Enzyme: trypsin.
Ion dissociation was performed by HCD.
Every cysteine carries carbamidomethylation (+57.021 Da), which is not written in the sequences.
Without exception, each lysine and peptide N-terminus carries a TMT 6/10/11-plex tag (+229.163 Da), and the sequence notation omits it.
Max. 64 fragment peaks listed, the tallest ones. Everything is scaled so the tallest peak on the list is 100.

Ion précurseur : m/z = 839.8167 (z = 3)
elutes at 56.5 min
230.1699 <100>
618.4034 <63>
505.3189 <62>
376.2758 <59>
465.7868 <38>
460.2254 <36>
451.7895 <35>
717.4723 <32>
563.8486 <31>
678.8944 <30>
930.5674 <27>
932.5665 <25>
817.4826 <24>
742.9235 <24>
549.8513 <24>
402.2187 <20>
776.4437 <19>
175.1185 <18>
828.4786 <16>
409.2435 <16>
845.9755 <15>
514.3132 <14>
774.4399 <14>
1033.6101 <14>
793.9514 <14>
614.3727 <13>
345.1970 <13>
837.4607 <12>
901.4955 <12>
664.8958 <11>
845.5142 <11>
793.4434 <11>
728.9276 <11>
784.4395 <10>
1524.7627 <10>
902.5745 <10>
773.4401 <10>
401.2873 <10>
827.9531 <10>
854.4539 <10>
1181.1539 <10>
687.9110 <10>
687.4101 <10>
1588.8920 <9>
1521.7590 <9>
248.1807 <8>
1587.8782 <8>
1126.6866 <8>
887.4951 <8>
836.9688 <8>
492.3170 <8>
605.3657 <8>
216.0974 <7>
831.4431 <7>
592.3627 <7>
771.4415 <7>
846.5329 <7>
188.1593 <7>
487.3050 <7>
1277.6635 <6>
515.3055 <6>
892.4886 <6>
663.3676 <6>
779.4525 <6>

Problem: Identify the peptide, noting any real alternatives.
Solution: DDKIPVTEQTSQVIEK
Match confidence: 99%

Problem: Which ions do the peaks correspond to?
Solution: 216.0974 internal SQ, 230.1699 whole tag, 345.1970 b1, 376.2758 y1, 409.2435 b3^2, 460.2254 b2, 465.7868 b4^2, 487.3050 y2-H2O, 505.3189 y2, 514.3132 b5^2, 563.8486 b6^2, 605.3657 b7-H2O^2, 614.3727 b7^2, 618.4034 y3, 678.8944 b8^2, 717.4723 y4, 742.9235 b9^2, 784.4395 b10-H2O^2, 793.4434 b10^2, 793.9514 b10^2 isotope, 817.4826 b3, 827.9531 b11-H2O^2, 836.9688 b11^2, 902.5745 a4, 930.5674 b4, 932.5665 y6, 1033.6101 y7, 1126.6866 b6, 1587.8782 y12, 1588.8920 y12 isotope

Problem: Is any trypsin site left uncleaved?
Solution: Yes, 1; the enzyme did not cut after K3.

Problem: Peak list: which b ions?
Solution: b1, b2, b3, b4, b5, b6, b7, b8, b9, b10 and b11.

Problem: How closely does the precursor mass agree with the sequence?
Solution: theoretical_mz=839.8175; error=-0.9 ppm.

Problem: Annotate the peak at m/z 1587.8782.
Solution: The signal at m/z 1587.8782 is annotated y12: the last 12 residues (PVTEQTSQVIEK), charge 1+.